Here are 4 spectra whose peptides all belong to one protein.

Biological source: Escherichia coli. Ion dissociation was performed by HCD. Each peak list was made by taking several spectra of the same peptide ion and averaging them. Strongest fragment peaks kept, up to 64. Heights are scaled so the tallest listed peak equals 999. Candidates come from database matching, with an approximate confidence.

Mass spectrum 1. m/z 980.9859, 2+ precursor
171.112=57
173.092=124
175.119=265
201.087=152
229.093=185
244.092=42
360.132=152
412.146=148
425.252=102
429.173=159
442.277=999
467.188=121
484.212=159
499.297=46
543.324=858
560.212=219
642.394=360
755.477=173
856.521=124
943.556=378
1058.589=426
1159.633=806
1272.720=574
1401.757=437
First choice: AENNMELTDSTIVTPGLR
Match confidence: 0.99
What each peak is:
175.12  y1
442.28  y4
543.32  y5
642.39  y6
755.48  y7
856.52  y8
943.56  y9
1058.59  y10
1159.63  y11
1272.72  y12
1401.76  y13
201.09  b2
429.17  b4
560.21  b5
425.25  y4-NH3
412.15  b4-NH3
173.09  a2
171.11  internal-GL
229.09  internal-NN
244.09  internal-EN
360.13  internal-NNM

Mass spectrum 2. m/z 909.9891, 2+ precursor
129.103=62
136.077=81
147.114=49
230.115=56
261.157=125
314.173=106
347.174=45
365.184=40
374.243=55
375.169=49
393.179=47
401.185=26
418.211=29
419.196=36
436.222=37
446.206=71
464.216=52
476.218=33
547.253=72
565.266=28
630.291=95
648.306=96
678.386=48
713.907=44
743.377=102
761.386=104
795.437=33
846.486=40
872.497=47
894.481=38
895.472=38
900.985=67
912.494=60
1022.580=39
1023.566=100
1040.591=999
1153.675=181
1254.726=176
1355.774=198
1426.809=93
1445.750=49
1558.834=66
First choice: AGTYATTLPAGREGVINK
Match confidence: 0.99
What each peak is:
147.11  y1
261.16  y2
374.24  y3
872.50  y8
1040.59  y10
1153.68  y11
1254.73  y12
1355.77  y13
678.39  y13^2
1426.81  y14
713.91  y14^2
795.44  y15^2
230.12  b3
393.18  b4
464.22  b5
565.27  b6
1445.75  b15
1558.83  b16
129.10  y1-H2O
1022.58  y10-H2O
1023.57  y10-NH3
375.17  b4-H2O
446.21  b5-H2O
547.25  b6-H2O
648.31  b7-H2O
761.39  b8-H2O
365.18  a4
436.22  a5
900.99  prec-H2O^2
136.08  immonium Y

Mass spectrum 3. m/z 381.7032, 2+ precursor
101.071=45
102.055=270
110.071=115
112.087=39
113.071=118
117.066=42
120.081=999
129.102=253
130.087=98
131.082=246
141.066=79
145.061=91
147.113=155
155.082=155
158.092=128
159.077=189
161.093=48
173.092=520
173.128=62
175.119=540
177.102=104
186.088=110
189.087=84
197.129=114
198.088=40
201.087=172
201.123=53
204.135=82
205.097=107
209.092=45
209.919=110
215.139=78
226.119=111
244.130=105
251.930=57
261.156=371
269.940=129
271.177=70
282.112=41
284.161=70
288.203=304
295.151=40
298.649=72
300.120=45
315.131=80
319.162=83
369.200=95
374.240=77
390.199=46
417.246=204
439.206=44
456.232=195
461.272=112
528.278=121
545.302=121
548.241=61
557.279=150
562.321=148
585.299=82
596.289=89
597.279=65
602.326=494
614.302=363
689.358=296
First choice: AETSINK
Match confidence: 0.99
What each peak is:
147.11  y1
261.16  y2
374.24  y3
461.27  y4
562.32  y5
201.09  b2
129.10  y1-H2O
130.09  y1-NH3
244.13  y2-NH3
173.09  a2
102.06  immonium E

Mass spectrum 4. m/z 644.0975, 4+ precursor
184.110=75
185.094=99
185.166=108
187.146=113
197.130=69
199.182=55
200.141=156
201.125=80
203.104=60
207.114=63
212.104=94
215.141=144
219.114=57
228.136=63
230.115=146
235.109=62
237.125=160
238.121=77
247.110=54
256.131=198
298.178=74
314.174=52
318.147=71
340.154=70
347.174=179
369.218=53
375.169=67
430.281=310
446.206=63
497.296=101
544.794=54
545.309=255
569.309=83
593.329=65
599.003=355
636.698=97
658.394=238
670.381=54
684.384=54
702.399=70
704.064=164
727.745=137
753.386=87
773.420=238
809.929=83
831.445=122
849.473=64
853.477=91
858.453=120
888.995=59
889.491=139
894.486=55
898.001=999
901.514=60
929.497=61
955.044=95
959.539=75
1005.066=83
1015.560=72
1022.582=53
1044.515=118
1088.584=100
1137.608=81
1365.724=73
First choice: AGTYATTLPAGREGVINKDIN(deam)GVVR
Match confidence: 0.99
What each peak is:
430.28  y4
545.31  y5
658.39  y6
773.42  y7
901.51  y8
1015.56  y9
849.47  y16^2
898.00  y17^2
599.00  y17^3
636.70  y18^3
1005.07  y19^2
670.38  y19^3
704.06  y20^3
727.75  y21^3
230.12  b3
889.00  y17-H2O^2
889.49  y17-NH3^2
212.10  b3-H2O
375.17  b4-H2O
446.21  b5-H2O
185.09  internal-TT-H2O
187.15  internal-TL-CO
197.13  internal-TL-H2O
200.14  internal-IN-CO
203.10  internal-TT
207.11  internal-YA-CO
215.14  internal-TL
228.14  internal-IN
235.11  internal-YA

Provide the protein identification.
Ferrienterobactin receptor (fepA, P05825).

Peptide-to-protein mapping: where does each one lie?
AGTYATTLPAGREGVINK (236-253), AGTYATTLPAGREGVINKDINGVVR (236-260), AENNMELTDSTIVTPGLR (436-453), AETSINK (526-532).

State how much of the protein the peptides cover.
Coverage by residue: 50 of 746 (7%).